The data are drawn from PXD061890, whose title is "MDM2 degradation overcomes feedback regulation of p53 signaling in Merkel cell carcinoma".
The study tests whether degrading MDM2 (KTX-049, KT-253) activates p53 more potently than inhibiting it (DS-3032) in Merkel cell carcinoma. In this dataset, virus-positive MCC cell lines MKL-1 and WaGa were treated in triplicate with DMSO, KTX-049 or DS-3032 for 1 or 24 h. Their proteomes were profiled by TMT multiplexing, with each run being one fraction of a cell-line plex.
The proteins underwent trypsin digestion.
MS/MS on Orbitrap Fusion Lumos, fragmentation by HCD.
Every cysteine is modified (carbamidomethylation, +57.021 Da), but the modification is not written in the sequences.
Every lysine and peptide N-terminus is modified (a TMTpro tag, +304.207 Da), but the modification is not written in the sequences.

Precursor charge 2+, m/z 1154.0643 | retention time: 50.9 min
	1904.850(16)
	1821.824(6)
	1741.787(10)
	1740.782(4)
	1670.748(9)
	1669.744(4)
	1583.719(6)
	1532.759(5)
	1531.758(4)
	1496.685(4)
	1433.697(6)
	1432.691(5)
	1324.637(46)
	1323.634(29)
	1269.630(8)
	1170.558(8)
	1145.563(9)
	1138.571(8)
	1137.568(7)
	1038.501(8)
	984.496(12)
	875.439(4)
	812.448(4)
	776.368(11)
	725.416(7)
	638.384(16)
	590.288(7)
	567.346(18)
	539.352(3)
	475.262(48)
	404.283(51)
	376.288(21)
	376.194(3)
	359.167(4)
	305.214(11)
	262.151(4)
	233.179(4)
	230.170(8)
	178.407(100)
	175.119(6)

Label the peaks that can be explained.
175.12 = y1; 262.15 = y2; 305.21 = cleaved tag; 359.17 = y3-NH3; 376.19 = y3; 376.29 = a1; 404.28 = b1; 475.26 = y4; 539.35 = a2; 567.35 = b2; 590.29 = y5; 638.38 = b3; 725.42 = b4; 776.37 = y6; 812.45 = b5; 875.44 = y7; 984.50 = b7; 1038.50 = y8; 1137.57 = y9; 1138.57 = y9 iso1; 1170.56 = b9; 1269.63 = b10; 1323.63 = y11; 1324.64 = y11 iso1; 1432.69 = b11; 1433.70 = b11 iso1; 1531.76 = b12; 1532.76 = b12 iso1; 1669.74 = y15; 1670.75 = y15 iso1; 1740.78 = y16

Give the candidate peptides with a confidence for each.
VYASSGDGEVYVWDVNSR, very high, 99%

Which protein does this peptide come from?
U3 small nucleolar RNA-associated protein 18 homolog (UTP18, Q9Y5J1), residues 397 to 414.